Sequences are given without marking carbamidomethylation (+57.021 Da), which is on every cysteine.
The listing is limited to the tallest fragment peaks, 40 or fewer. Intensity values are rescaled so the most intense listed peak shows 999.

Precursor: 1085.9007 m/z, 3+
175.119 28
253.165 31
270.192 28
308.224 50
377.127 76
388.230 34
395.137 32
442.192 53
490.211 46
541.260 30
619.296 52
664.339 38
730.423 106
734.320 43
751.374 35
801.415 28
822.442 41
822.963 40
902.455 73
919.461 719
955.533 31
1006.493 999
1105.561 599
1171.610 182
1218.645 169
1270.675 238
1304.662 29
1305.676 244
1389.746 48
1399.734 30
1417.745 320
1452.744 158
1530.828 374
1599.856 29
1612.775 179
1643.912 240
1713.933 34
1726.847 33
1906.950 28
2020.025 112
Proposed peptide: LRPLSYPQTDVFLICFSLVSPASFENVR
How sure: confident, 99%
Backbone bonds with an ion: 18 of 27
Neutral mass: 3254.680 Da
Order taken from the database: L1-R2, P3-Y6, P7-Q8, T9-D10, P21-A22, F24-E25, N26-V27
Fragment matches: 1006.493 is y9, 919.461 is y8, 1105.561 is y10, 1530.828 is b13, 1417.745 is b12, 1305.676 is y12, 1643.912 is b14, 1270.675 is b11, 1171.610 is b10, 1612.775 is y14, 1218.645 is y11, 1452.744 is y13, 2020.025 is b17-18, 730.423 is b6, 377.127 is int. CFS-18, 442.192 is int. PQTD, 1389.746 is a12, 664.339 is y5, 751.374 is y6, 388.230 is y3, 395.137 is int. CFS, 955.533 is b8, 253.165 is b2-17, 1399.734 is b12-18, 541.260 is int. PQTDV, 270.192 is b2, 175.119 is y1

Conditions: This sample is of Homo sapiens origin. Recorded for this sample: material: kidney glomeruli (laser-microdissected, FFPE biopsy); clinical group: membranous nephropathy. The digesting enzyme was trypsin. For these measurements the instrument was Q Exactive.